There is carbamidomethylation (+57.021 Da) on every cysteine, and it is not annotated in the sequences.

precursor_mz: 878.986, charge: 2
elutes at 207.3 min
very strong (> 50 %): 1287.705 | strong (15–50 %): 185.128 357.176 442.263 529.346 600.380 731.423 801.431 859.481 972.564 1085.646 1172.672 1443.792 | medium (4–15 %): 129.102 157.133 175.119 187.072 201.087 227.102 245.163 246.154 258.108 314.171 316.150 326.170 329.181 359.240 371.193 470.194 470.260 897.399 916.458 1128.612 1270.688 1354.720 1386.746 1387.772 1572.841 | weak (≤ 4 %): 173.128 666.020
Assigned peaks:
1287.705: y12
972.564: y9
859.481: y8
1085.646: y10
731.423: y7
185.128: b2
529.346: y5
1172.672: y11
357.176: int(AEGV)
442.263: a5
600.380: y6
1443.792: y14
157.133: a2
175.119: y1
359.240: y3
371.193: b4
258.108: int(AEG)
314.171: b3
470.260: b5
187.072: int(EG)
1572.841: y15
246.154: y2
201.087: int(AE)
1270.688: y12-NH3
316.150: int(N(+0.98)SL)
Suggested sequence: IAEGVN(+0.98)SLLQMAGLLAR
Estimated probability: 99%
Runners-up: none
Elemental formula: C76H133N21O24S
Theoretical neutral mass: 1755.9553 Da
Share of listed intensity explained: 83%
Measured neutral mass: 1755.957 Da
Order taken from the database: I1-A2, G13-L14

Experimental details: Source species: Homo sapiens. Sample conditions: strain: K562; treatment: none (nuclear proteome); extract: nuclear extract, FASP digest; method: label-free, SAX fractionation; fraction: SAX pH 3. The protease used was trypsin. Precursors were fragmented using HCD.